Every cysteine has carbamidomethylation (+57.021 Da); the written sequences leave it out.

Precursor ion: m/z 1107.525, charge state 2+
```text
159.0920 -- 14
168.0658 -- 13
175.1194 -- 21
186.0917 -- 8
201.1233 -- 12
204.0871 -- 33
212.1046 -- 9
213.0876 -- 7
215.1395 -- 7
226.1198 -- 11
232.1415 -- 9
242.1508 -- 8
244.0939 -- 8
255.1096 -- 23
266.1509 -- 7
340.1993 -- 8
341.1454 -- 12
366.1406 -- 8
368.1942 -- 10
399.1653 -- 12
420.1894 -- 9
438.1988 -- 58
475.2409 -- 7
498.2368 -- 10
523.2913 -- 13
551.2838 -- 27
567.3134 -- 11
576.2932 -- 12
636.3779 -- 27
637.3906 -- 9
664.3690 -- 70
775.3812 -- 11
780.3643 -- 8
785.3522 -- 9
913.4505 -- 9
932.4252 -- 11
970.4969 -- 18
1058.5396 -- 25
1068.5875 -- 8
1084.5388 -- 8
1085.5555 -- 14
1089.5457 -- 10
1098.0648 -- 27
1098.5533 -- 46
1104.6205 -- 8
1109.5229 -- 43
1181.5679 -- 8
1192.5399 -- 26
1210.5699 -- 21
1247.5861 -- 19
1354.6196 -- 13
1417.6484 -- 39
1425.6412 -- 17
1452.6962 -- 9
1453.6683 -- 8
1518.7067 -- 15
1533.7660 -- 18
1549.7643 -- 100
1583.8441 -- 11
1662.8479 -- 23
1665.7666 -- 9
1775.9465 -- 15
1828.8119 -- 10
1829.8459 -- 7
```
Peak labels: [(159.0920, "imm(W)"), (175.1194, "y1"), (226.1198, "internal PAG"), (232.1415, "y2"), (244.0939, "internal AGD"), (266.1509, "b3"), (341.1454, "internal PNE"), (420.1894, "b5-H2O"), (438.1988, "b5"), (475.2409, "y4"), (523.2913, "a6"), (551.2838, "b6"), (567.3134, "internal PAGDIL"), (576.2932, "y5"), (636.3779, "a7"), (664.3690, "b7"), (1109.5229, "y9"), (1210.5699, "y10"), (1453.6683, "y12")]
Plausible peptides:
1. PPAGDILPNETPCYITGWGR (prob. 0.90)
Modifications: only the fixed ones
Monoisotopic mass: 2213.0575 Da
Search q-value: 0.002
Source protein: Chymotrypsin-like elastase family member 3B (CELA3B, P08861)
Stretches of unproven order: P1-A3, G4-D5, N9-E10, P12-I15, G17-W18

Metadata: Protease for the digest: trypsin.